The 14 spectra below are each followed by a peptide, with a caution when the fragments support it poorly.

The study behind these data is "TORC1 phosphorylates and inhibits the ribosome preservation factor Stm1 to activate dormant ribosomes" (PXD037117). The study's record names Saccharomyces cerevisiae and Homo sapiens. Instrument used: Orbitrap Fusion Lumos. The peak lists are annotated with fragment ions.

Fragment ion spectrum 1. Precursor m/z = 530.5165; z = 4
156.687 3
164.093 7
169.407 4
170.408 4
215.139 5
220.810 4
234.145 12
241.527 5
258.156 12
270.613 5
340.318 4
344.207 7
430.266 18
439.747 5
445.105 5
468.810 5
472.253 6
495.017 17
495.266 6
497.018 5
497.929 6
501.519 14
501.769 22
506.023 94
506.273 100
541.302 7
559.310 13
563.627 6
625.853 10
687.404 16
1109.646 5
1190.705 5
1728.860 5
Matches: not identified
Neutral mass: 2118.037 Da

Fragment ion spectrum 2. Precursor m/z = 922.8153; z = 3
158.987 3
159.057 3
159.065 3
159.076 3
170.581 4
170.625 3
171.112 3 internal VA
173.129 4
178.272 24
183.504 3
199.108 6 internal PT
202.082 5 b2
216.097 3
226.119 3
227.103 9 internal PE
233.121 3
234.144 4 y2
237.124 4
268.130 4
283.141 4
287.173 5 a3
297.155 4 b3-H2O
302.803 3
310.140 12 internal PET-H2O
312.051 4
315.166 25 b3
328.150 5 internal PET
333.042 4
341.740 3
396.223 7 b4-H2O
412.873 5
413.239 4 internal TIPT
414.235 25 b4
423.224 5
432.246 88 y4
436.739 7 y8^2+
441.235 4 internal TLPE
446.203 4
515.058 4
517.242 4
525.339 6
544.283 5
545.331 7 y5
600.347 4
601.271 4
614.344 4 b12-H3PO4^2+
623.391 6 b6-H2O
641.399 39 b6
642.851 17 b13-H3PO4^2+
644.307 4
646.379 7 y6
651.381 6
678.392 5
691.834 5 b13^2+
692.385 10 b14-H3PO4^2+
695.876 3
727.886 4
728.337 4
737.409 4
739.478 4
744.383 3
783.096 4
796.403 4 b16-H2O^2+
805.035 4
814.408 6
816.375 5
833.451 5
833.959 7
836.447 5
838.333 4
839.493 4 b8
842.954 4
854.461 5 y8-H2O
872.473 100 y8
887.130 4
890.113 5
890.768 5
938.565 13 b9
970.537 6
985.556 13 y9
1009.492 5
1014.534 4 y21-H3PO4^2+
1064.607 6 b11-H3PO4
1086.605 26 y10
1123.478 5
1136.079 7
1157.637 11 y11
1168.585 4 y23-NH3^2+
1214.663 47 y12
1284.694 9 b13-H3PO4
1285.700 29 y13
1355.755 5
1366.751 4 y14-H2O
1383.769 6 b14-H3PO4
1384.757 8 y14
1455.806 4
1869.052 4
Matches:
* NSLVKVPTVGS[Phospho]YGVAGATLPETIPTSK [99%]
Modifications: phosphorylation on S11
Elemental formula: C120H201N30O42P
Theoretical neutral mass: 2765.4252 Da
Neutral mass: 2765.424 Da

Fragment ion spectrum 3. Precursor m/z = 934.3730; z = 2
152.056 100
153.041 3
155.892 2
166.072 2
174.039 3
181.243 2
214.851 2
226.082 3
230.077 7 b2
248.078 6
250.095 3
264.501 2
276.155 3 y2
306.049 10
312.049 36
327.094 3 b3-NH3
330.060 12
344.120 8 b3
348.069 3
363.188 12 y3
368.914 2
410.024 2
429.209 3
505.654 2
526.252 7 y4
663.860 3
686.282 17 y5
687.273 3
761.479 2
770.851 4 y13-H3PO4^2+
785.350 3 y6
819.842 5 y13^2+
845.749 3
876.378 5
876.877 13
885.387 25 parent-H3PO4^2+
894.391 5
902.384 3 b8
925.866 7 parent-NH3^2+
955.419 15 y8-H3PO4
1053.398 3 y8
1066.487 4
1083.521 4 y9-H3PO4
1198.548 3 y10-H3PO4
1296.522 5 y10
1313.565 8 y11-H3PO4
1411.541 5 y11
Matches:
* NDNLDDKST[Phospho]VC[Carbamidomethyl]YSEK [70%]
* NDNLDDKS[Phospho]TVC[Carbamidomethyl]YSEK [25%]
The doubt is over which residue is modified.
Neutral mass: 1866.731 Da

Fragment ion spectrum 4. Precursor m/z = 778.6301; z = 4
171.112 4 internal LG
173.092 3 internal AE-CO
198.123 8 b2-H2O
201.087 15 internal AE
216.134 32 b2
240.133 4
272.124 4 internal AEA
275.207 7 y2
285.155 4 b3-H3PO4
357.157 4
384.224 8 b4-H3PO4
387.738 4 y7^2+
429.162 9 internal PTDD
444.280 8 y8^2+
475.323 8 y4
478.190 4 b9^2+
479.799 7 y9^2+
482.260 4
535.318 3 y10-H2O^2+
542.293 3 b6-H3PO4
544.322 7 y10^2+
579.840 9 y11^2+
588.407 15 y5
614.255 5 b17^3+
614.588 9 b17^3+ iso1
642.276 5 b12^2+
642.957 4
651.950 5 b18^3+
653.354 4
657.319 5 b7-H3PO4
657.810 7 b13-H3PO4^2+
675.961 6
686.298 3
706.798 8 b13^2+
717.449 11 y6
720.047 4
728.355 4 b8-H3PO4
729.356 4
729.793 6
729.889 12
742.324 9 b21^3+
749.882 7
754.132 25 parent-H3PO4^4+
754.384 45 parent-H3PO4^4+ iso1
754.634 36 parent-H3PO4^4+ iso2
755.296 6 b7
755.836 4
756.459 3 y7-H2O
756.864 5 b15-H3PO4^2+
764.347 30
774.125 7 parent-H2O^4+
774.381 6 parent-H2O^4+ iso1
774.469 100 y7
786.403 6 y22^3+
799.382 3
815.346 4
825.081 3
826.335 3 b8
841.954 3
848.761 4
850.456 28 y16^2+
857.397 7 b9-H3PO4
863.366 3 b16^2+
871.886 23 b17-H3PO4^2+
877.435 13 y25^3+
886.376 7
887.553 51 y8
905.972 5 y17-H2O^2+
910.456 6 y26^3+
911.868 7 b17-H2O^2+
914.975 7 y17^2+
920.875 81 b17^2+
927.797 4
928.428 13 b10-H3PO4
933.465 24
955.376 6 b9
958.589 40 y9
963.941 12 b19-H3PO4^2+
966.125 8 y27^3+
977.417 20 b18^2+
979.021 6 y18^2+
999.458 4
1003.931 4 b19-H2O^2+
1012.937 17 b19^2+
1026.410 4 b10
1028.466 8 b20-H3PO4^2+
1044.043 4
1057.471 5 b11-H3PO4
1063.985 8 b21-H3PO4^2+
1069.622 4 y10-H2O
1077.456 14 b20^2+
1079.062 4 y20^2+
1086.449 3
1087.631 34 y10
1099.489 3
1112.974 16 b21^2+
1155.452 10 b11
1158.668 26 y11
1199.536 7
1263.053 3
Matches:
* SKS[Phospho]VSADAEAEKEPTDDIAEALGELSLKK [55%]
* SKSVS[Phospho]ADAEAEKEPTDDIAEALGELSLKK [35%]
* S[Phospho]KSVSADAEAEKEPTDDIAEALGELSLKK [5%]
The doubt is over which residue is modified.
Neutral mass: 3110.491 Da

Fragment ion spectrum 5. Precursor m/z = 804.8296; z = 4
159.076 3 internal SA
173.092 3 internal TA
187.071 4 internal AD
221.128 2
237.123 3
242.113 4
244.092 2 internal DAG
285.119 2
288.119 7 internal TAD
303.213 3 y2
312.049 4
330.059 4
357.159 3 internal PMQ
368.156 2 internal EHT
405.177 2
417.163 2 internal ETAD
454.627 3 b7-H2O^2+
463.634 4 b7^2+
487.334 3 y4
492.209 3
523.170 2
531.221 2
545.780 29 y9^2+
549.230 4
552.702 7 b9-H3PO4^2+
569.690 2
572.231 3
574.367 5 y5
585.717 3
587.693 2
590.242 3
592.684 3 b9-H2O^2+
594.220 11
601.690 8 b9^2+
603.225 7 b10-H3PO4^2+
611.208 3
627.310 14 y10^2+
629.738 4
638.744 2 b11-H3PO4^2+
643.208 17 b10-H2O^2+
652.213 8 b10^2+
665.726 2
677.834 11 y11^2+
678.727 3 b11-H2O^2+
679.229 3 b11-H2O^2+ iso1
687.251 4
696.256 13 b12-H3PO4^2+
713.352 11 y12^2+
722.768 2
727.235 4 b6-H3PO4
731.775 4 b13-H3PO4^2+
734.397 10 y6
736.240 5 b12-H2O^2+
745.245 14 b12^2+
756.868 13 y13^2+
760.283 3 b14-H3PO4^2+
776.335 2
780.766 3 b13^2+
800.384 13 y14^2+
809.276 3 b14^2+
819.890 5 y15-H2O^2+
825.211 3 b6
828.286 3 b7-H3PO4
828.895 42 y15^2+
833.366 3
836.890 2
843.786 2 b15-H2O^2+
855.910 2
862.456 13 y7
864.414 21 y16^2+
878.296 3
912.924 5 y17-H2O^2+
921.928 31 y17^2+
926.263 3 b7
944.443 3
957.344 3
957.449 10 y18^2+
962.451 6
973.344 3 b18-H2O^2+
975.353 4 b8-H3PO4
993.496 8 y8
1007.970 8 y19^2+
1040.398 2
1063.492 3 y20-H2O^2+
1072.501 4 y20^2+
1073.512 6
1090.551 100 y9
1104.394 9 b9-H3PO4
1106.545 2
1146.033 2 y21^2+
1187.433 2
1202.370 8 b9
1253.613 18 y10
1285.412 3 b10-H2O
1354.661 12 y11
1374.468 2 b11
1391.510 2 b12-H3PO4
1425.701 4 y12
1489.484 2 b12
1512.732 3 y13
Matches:
* M[Oxidation]S[Phospho]DEEHTFETADAGSSATYPMQC[Carbamidomethyl]SALRK [98%]
Modifications: oxidation on M1, phosphorylation on S2 and carbamidomethylation on C23
Elemental formula: C128H199N36O53PS3
Theoretical neutral mass: 3215.2883 Da
Neutral mass: 3215.289 Da

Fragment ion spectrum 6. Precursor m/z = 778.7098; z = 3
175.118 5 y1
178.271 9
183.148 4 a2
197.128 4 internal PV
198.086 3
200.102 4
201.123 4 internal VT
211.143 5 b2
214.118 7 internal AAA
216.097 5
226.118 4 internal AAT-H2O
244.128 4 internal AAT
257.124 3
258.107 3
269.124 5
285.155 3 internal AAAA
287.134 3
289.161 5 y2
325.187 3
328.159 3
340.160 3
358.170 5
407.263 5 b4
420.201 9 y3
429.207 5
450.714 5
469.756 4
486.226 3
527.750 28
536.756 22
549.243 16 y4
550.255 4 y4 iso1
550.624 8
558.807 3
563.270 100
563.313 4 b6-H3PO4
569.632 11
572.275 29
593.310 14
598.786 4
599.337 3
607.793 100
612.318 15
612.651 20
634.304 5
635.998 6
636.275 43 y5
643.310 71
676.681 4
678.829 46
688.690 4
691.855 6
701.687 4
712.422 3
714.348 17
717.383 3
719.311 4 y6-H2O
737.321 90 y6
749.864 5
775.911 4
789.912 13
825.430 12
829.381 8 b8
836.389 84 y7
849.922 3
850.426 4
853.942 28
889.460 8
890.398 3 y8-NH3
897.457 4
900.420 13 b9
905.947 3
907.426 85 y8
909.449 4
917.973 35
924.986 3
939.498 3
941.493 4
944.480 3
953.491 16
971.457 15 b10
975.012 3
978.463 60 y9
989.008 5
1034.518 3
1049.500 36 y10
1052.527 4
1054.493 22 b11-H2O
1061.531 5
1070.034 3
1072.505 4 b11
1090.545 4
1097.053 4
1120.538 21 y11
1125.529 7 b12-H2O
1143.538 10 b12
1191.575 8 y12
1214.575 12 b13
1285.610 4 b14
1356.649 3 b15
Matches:
* LPPVSS[Phospho]PAAATAAAAAAVTSEMNR [70%]
* LPPVS[Phospho]SPAAATAAAAAAVTSEMNR [25%]
The doubt is over which residue is modified.
Neutral mass: 2333.108 Da

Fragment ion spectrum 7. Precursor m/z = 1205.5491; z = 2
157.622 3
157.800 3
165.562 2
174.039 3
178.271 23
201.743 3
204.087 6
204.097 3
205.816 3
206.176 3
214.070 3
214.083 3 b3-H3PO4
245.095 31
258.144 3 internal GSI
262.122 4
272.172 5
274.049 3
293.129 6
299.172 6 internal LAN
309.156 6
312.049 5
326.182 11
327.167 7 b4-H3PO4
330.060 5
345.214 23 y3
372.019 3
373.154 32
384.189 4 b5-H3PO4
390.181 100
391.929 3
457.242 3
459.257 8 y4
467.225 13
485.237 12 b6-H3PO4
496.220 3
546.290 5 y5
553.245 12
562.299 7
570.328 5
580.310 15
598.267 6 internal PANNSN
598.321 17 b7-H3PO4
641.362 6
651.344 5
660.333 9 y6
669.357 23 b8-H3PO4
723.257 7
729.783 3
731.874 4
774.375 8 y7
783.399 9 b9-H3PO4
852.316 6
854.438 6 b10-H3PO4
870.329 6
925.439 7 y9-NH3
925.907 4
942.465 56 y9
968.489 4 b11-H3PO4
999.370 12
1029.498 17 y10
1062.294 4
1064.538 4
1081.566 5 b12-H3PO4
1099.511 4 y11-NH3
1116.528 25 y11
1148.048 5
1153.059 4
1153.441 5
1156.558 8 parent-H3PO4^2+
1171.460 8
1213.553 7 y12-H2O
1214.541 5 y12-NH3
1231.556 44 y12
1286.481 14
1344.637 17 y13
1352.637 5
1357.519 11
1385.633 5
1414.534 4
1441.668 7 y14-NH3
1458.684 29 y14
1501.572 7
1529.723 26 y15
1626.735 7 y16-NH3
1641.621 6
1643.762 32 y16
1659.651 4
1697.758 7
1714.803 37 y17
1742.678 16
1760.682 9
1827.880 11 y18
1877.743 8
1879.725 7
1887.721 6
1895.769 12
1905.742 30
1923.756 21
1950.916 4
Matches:
* S[Phospho]GSIGTLANANIDSSPANNSNPTK [60%]
* SGS[Phospho]IGTLANANIDSSPANNSNPTK [35%]
The doubt is over which residue is modified.
Neutral mass: 2409.084 Da

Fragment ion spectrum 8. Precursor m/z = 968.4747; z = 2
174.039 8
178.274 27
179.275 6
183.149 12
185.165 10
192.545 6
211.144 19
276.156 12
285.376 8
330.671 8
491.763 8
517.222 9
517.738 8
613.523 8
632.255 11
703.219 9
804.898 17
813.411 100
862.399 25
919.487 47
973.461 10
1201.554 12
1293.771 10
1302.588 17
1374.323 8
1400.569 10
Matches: no reliable match
Neutral mass: 1934.935 Da

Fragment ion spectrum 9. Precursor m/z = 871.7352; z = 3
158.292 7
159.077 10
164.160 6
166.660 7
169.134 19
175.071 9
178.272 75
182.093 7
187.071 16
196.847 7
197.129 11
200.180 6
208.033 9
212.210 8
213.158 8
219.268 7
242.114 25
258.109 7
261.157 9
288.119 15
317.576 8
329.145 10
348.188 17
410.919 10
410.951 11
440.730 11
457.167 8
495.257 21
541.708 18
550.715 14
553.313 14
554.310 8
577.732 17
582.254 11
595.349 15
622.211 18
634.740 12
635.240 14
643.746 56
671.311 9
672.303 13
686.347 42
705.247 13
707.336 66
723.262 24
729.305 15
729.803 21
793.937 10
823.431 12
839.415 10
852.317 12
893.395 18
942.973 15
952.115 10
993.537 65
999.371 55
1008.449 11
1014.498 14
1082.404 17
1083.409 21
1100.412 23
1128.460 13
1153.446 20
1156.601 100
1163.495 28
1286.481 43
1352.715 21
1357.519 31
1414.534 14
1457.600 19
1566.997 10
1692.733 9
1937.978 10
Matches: none found
Neutral mass: 2612.184 Da

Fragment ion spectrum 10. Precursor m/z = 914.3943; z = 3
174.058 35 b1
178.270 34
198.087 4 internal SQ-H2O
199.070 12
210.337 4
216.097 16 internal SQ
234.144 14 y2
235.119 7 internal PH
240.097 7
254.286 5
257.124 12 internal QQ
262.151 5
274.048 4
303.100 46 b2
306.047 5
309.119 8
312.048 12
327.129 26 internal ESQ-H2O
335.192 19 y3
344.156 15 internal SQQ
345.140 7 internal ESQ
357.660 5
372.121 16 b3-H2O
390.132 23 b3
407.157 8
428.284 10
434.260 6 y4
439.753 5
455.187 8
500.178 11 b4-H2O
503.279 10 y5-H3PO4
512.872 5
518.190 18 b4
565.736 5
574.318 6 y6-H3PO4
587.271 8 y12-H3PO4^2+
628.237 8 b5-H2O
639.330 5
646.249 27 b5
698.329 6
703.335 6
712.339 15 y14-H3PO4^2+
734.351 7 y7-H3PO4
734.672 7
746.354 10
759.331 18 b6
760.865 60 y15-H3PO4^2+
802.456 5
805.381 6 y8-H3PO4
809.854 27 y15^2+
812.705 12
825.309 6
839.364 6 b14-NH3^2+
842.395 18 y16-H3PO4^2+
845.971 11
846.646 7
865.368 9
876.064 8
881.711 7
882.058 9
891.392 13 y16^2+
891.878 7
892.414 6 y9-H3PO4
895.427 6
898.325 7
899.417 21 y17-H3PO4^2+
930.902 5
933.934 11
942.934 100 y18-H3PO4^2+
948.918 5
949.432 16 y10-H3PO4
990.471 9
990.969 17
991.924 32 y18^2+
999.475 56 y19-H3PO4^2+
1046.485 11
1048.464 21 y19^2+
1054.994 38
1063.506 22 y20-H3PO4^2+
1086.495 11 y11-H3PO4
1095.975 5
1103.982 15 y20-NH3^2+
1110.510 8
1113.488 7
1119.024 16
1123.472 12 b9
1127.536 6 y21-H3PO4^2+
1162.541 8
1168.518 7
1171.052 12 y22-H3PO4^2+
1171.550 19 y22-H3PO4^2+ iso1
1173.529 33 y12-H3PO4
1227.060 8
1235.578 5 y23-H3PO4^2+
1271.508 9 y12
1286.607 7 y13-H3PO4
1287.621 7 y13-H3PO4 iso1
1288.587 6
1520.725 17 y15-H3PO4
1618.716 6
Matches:
* [Acetyl]-MESQQLSNYPHISHGSAC[Carbamidomethyl]AS[Phospho]VTSK [98%]
Modifications: acetylation on the N-terminus, carbamidomethylation on C18 and phosphorylation on S20
Elemental formula: C110H174N33O43PS2
Theoretical neutral mass: 2740.1622 Da
Neutral mass: 2740.161 Da

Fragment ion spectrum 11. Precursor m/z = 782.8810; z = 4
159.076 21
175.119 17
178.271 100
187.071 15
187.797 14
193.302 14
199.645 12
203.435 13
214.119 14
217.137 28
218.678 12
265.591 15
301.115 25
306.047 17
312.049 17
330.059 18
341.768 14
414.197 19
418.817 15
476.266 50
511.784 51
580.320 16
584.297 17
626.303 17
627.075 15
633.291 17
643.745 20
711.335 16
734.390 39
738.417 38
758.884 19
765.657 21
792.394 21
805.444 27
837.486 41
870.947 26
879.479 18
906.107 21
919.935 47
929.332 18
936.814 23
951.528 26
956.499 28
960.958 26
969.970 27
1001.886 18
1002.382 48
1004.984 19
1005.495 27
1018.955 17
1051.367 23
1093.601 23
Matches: unknown
Neutral mass: 3127.495 Da

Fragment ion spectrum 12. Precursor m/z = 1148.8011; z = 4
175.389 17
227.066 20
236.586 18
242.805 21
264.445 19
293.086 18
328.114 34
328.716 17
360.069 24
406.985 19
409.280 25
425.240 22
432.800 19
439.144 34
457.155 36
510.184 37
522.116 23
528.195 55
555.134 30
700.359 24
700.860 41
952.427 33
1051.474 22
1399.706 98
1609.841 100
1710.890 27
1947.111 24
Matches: no reliable match
Neutral mass: 4591.175 Da

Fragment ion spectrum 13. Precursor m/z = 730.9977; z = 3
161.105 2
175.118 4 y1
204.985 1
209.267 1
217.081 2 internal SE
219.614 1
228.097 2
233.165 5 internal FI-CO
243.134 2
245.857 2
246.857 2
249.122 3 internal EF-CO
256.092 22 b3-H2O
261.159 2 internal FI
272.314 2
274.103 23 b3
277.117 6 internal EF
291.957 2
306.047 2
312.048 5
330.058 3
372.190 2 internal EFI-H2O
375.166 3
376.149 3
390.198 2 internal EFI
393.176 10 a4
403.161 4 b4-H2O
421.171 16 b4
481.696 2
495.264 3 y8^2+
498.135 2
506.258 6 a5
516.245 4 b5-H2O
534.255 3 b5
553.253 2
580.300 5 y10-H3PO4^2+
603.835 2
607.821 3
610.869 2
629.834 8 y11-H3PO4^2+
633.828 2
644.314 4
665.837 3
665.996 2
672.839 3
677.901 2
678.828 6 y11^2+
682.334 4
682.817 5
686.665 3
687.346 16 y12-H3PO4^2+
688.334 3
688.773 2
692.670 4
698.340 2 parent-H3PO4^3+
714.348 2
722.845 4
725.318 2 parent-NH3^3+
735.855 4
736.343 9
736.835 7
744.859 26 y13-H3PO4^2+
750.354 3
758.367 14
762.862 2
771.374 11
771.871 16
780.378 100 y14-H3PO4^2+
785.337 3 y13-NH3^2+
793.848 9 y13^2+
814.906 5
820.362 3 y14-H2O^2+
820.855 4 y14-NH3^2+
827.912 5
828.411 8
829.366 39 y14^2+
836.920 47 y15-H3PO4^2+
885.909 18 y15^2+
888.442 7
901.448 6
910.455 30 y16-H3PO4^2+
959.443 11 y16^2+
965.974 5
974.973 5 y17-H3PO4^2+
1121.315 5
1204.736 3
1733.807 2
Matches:
* GSEFIADDVTS[Phospho]NKSNNTRR [45%]
* GSEFIADDVT[Phospho]SNKSNNTRR [25%]
* GSEFIADDVTSNKS[Phospho]NNTRR [20%]
* GSEFIADDVTSNKSNNT[Phospho]RR [10%]
The doubt is over which residue is modified.
Neutral mass: 2189.971 Da

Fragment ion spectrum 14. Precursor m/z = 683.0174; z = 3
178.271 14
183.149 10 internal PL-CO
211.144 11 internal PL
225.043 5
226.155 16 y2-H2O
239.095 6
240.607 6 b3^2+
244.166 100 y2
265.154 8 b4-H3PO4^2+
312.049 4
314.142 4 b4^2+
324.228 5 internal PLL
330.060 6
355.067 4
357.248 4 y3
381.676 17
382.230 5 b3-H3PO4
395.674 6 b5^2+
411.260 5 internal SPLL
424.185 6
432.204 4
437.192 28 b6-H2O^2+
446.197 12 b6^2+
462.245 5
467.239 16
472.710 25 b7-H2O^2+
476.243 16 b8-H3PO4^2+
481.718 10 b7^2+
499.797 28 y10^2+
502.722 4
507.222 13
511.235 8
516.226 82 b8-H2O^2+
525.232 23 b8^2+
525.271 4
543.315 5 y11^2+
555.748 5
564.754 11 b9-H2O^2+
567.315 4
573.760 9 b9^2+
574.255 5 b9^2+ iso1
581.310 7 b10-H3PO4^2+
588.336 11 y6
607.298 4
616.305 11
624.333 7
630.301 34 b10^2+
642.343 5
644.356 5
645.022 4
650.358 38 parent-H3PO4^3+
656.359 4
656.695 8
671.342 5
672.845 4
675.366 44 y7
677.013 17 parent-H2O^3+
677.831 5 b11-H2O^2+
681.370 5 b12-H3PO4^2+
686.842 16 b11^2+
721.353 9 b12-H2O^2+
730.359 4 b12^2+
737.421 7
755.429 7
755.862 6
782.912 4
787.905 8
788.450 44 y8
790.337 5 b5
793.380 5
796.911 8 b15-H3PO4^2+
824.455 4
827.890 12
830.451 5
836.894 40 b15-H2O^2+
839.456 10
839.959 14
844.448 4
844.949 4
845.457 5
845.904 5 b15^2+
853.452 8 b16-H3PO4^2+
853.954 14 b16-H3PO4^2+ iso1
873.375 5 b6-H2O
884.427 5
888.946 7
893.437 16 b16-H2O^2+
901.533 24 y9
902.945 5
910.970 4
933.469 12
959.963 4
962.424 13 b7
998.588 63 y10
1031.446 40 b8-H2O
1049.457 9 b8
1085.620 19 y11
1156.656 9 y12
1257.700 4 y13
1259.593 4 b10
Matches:
* RRS[Phospho]FYTASPLLSSGSIPK [99%]
Modifications: phosphorylation on S3
Elemental formula: C88H144N25O29P
Theoretical neutral mass: 2046.0299 Da
Neutral mass: 2046.030 Da